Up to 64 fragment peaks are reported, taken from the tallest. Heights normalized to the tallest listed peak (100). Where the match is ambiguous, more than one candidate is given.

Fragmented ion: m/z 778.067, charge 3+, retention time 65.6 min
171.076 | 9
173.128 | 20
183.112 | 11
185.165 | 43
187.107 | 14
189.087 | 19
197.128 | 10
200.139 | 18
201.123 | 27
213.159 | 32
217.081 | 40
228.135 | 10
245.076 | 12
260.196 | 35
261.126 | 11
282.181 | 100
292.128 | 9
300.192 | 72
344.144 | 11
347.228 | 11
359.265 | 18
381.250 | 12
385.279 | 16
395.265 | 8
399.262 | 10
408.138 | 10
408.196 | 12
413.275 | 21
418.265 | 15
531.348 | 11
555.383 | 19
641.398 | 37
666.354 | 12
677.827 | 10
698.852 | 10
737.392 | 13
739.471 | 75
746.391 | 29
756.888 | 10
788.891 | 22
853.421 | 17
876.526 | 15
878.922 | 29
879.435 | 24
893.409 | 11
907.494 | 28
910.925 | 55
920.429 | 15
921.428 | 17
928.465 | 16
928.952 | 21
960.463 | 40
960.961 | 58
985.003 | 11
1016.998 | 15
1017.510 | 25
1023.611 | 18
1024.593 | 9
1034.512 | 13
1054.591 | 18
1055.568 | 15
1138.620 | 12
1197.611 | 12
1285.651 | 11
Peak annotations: {"282.181": "b(3)-H2O", "739.471": "y(7)", "300.192": "b(3)", "960.961": "y(16)(2+) isotope", "910.925": "y(15)(2+)", "185.165": "int. VL-CO", "217.081": "int. DE-CO", "960.463": "y(16)(2+)", "260.196": "y(2)", "213.159": "int. VL", "201.123": "b(2)", "788.891": "y(13)(2+)", "413.275": "b(4)", "173.128": "a(2)", "555.383": "y(5)", "359.265": "y(3)", "1023.611": "y(9)", "853.421": "y(14)(2+)", "928.465": "y(16)-CH4SO(2+)", "385.279": "a(4)", "1016.998": "y(17)(2+)", "876.526": "y(8)", "187.107": "int. SV", "1138.620": "y(10)", "245.076": "int. DE", "1285.651": "y(11)", "985.003": "y(17)-CH4SO(2+)", "183.112": "b(2)-H2O", "344.144": "int. VDE", "698.852": "y(12)-NH3(2+)", "408.138": "int. DEY", "399.262": "int. SVLV", "197.128": "int. PV", "292.128": "int. YQ", "395.265": "b(4)-H2O"}
Proposed peptides:
1. LSVLVDEYQM[Oxidation]DFHPSPVVLK (0.99)
Molecular formula: C107H166N24O32S
Calculated monoisotopic mass: 2331.1821 Da
Intensity explained: 66%
Protein's organism: Bos taurus
Observed mass: 2331.179 Da
Residues the ladder does not order: L1-S2, Y8-Q9, P14-S15, P16-V17, L19-K20

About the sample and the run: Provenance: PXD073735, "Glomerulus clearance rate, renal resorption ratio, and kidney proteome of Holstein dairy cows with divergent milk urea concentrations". The sample was taken from Bos taurus. Sample details: strain: German Holstein; material: kidney cortex and medulla; medium: total mixed ration, 15% crude protein. The digest was prepared with trypsin. Instrument = Q Exactive HF.